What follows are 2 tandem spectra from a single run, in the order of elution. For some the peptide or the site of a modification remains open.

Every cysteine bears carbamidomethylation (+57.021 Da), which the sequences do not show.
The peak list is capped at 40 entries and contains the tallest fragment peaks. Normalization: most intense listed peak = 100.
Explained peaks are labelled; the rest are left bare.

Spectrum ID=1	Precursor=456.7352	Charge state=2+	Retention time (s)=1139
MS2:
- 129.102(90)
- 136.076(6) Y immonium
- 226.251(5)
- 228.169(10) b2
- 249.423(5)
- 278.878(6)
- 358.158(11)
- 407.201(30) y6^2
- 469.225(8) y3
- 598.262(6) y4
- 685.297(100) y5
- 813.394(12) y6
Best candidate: VKSEYMR (99%)
Molecular formula: C39H65N11O12S | Mass error: +2.6 ppm | Bonds covered: 4 of 6 | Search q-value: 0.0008

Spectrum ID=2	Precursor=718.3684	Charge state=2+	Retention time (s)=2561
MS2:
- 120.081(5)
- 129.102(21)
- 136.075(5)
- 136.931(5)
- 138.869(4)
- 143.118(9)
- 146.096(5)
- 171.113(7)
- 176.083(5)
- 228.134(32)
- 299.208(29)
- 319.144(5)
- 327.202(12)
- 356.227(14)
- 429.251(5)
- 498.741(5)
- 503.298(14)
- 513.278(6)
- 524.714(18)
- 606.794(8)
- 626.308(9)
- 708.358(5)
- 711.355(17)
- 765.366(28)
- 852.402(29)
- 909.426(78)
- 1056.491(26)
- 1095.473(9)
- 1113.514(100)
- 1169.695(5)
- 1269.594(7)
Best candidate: not identified

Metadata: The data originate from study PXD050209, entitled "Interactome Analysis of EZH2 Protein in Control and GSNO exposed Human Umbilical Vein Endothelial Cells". Sample species: Homo sapiens. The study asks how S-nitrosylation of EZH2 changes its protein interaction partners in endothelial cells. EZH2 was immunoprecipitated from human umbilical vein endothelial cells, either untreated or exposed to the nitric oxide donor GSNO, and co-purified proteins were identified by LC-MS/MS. Cells treated with 100 µM GSNO for 30 min; RIPA lysis; EZH2 immunoprecipitation on protein A magnetic beads; TCEP/iodoacetamide, trypsin digestion, C18 cleanup; nanoLC C18 110 min gradient, Orbitrap Exploris 240 DDA top 20. Sample conditions: strain: HUVEC; material: endothelial cell lysate; extract: EZH2 immunoprecipitate; treatment: GSNO; dose: 100 µM. Protease used: trypsin. The peptide ions were fragmented by HCD; the mass spectrometer was Orbitrap Exploris 240.